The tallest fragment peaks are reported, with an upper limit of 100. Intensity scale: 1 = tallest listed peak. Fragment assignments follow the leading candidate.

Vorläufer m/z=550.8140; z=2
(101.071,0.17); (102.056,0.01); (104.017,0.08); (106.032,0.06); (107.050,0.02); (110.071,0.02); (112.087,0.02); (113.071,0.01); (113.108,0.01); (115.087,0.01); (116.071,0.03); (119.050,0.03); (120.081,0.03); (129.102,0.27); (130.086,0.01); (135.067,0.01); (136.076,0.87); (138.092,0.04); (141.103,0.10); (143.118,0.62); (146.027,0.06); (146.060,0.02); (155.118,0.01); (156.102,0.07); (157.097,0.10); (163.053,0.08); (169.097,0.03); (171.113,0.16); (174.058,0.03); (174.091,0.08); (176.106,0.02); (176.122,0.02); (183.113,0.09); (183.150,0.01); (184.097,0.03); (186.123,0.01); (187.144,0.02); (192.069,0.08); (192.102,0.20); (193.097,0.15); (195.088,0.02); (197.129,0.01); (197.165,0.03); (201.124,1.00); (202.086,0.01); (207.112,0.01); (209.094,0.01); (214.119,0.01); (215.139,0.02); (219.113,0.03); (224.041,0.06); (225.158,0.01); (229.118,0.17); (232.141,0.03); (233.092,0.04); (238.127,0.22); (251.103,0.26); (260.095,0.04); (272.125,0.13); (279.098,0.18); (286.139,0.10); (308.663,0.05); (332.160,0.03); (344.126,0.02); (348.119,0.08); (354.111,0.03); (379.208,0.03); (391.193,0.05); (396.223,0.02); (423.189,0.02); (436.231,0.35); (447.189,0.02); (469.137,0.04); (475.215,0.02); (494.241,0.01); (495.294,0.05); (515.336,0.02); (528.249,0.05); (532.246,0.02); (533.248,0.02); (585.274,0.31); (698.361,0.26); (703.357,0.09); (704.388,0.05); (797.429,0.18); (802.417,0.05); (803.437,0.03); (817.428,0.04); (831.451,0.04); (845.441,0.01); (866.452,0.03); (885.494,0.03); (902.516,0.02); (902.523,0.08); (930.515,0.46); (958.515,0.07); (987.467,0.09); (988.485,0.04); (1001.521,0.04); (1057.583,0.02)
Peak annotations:
143.118,a2
930.515,y9
436.231,y4
171.113,b2
703.357,y7
802.417,y8
232.141,y2
379.208,y3
120.081,F immonium
533.248,y5
112.087,R-NH3 immonium
Plausible peptides:
  AVKVGIN[Ammonia-loss]GFGR (confidence 55%)
  none of these (confidence 45%)
Observed mass: 1099.613 Da

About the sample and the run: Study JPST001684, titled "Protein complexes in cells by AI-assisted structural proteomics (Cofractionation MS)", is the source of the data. Taxon: Bacillus subtilis subsp. subtilis str. 168. Recorded for this sample: strain: 168. Digestion: trypsin. Tandem mass spectra were obtained on Q Exactive.